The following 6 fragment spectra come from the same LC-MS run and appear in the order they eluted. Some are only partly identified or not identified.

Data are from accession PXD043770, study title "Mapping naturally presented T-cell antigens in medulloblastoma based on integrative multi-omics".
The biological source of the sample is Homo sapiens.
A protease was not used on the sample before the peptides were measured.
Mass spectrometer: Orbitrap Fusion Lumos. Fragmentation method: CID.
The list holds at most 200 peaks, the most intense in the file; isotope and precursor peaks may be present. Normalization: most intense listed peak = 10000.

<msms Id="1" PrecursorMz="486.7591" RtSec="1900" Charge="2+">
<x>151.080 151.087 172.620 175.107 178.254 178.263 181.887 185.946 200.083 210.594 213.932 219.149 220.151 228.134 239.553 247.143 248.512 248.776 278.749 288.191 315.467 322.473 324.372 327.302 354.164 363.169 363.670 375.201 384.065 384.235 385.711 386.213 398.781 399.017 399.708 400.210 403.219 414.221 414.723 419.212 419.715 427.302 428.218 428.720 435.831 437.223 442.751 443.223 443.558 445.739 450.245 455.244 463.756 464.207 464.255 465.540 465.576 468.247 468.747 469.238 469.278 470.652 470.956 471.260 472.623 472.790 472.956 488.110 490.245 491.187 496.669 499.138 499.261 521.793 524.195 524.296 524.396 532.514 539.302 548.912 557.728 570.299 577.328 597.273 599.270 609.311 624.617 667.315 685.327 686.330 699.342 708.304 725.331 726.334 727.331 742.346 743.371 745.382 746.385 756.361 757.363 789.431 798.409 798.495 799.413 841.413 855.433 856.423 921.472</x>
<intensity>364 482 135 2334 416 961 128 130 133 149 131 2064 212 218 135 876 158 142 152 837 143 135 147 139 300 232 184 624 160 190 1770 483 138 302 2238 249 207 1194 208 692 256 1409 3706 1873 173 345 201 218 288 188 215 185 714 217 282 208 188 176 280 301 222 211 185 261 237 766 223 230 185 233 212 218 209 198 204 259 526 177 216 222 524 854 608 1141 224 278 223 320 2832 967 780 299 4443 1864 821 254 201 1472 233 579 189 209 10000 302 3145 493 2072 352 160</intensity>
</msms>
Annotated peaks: {"175.107": "y2 +GV", "288.191": "y3 +I", "403.219": "y4 +D", "745.382": "y7 +RDA", "437.223": "y8++ +Q", "228.134": "b2 +VQ", "384.235": "b3 +R", "499.261": "b4 +D", "570.299": "b5 +A", "685.327": "b6 +D", "798.409": "b7 +I", "399.708": "b7++", "855.433": "b8 +G", "428.218": "b8++", "667.315": "b6-H2O", "419.212": "b8-H2O++", "400.210": "b7++ isotope", "419.715": "b8-H2O++ isotope", "428.720": "b8++ isotope", "686.330": "b6 isotope", "746.385": "y7 isotope", "799.413": "b7 isotope"}
Peptide candidates:
- VQRDADIGV, almost certain
Modifications: none | Theoretical neutral mass: 971.5036 Da

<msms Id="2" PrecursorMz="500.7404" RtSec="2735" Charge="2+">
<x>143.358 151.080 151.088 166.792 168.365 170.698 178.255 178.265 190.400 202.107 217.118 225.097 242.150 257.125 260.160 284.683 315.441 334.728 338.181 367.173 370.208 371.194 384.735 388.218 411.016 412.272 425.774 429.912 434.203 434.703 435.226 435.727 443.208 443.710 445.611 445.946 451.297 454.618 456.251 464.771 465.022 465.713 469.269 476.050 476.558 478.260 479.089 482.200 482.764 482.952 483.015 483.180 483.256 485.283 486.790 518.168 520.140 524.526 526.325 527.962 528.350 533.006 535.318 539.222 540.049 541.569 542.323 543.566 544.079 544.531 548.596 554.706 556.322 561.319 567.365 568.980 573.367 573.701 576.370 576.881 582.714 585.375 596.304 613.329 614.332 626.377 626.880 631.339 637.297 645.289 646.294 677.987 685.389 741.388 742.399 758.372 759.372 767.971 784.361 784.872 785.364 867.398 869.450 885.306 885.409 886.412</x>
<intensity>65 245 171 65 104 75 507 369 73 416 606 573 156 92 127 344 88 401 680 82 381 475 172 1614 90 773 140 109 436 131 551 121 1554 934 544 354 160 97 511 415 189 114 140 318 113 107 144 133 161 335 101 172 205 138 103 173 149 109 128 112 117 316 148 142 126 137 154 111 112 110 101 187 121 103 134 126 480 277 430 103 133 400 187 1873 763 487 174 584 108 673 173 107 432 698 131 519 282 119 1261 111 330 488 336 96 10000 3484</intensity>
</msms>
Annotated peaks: {"217.118": "y2 +TP", "225.097": "b2 +SH", "338.181": "b3 +L", "637.297": "b6 +PSD", "784.361": "b7 +F", "885.409": "b8 +T", "443.208": "b8++", "645.289": "y6-H2O", "758.372": "y7-H2O", "867.398": "b8-H2O", "434.203": "b8-H2O++", "434.703": "b8-H2O++ isotope", "443.710": "b8++ isotope", "646.294": "y6-H2O isotope", "759.372": "y7-H2O isotope", "785.364": "b7 isotope", "886.412": "b8 isotope"}
Peptide candidates:
- SHLPSDFTP, highly likely
Modifications: none | Theoretical neutral mass: 999.4662 Da

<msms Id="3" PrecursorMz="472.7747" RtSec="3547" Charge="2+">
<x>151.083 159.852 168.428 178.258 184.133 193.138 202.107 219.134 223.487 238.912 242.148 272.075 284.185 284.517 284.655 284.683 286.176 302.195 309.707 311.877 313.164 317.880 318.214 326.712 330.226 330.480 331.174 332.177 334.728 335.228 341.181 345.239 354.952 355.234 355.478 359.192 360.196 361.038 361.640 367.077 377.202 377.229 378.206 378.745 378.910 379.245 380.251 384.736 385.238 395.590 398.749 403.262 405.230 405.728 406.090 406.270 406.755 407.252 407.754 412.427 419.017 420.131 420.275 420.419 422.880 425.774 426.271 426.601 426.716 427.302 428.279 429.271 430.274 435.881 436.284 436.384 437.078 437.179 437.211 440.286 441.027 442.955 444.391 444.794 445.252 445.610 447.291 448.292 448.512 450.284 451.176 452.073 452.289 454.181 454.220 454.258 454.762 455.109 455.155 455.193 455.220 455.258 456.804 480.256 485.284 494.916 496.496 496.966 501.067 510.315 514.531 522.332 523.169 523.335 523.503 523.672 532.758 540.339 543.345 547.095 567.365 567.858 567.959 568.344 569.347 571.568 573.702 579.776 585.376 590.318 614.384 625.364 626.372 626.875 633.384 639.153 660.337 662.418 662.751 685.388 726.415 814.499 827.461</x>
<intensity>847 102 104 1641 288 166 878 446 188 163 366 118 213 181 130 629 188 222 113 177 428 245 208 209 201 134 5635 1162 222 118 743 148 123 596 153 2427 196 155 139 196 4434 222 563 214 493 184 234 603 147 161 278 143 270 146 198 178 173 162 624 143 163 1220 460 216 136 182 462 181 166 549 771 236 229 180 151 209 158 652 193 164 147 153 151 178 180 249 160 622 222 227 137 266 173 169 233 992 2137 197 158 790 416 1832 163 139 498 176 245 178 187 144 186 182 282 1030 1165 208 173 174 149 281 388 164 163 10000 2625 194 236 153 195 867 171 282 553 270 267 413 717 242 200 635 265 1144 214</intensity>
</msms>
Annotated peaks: {"219.134": "y2 +TV", "377.202": "y4 +GT", "590.318": "y6 +NV", "242.148": "b2 +IQ", "355.234": "b3 +I", "568.344": "b5 +NV", "625.364": "b6 +G", "726.415": "b7 +T", "827.461": "b8 +T", "359.192": "y4-H2O", "685.388": "y7-H2O", "455.258": "int QINV", "360.196": "y4-H2O isotope", "378.206": "y4 isotope", "569.347": "b5 isotope"}
Peptide candidates:
- IQINVGTTV, almost certain
Modifications: none | Theoretical neutral mass: 943.5338 Da

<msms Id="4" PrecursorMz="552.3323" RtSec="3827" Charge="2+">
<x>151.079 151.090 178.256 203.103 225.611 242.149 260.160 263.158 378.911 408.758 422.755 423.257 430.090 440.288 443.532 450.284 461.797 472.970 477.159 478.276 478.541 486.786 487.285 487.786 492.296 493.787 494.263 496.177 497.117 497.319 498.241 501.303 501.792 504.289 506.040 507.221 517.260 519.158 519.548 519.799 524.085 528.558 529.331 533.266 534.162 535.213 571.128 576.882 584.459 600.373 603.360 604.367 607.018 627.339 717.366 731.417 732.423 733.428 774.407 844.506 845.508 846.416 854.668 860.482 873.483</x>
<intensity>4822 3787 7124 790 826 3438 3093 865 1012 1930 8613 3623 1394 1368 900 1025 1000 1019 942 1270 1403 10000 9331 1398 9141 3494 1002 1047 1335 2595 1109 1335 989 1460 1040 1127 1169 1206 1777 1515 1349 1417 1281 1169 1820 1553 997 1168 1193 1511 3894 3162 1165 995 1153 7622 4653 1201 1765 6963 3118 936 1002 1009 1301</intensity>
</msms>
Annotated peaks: {"260.160": "y2 +QI", "501.303": "y4 +QL", "600.373": "y5 +V", "504.289": "b4", "603.360": "b5 +V", "731.417": "b6 +Q", "844.506": "b7 +L", "422.755": "b7++", "486.786": "b8++ +Q", "242.149": "y2-H2O", "478.276": "b8-NH3++", "423.257": "b7++ isotope", "487.285": "b8++ isotope", "487.786": "b8++ 2nd isotope", "604.367": "b5 isotope", "732.423": "b6 isotope", "733.428": "b6 2nd isotope", "845.508": "b7 isotope"}
Peptide candidates:
- RAYIVQLQI, almost certain
Modifications: none | Theoretical neutral mass: 1102.6499 Da

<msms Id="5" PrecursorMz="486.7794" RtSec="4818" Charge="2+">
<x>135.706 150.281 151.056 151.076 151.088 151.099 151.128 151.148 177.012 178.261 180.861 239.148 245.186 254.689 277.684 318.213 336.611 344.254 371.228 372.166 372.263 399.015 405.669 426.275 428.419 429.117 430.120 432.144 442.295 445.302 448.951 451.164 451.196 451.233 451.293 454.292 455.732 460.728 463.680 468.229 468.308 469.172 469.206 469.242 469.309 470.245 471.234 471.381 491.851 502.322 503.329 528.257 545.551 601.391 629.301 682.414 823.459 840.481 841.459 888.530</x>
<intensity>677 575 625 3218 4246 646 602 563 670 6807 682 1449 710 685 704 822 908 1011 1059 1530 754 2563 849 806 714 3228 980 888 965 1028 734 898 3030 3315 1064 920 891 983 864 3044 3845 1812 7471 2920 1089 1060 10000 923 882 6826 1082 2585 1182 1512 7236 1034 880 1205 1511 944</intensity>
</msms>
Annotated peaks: {"245.186": "y2 +LL", "344.254": "y3 +V", "445.302": "y4 +T", "502.322": "y5 +G", "601.391": "y6 +V", "372.166": "b3 +GQW", "471.234": "b4 +V", "528.257": "b5 +G", "629.301": "b6 +T", "841.459": "b8 +VL", "371.228": "int GTVL", "503.329": "y5 isotope"}
Peptide candidates:
- GQWVGTVLL, almost certain
Modifications: none | Theoretical neutral mass: 971.5440 Da

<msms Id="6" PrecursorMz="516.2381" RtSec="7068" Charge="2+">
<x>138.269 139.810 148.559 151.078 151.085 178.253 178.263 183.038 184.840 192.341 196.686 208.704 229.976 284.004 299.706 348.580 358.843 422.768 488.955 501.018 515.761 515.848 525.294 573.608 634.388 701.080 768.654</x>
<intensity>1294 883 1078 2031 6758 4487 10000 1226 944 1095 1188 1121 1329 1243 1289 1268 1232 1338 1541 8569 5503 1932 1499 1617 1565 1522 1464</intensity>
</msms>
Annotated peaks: nothing assigned
Peptide candidates: unassigned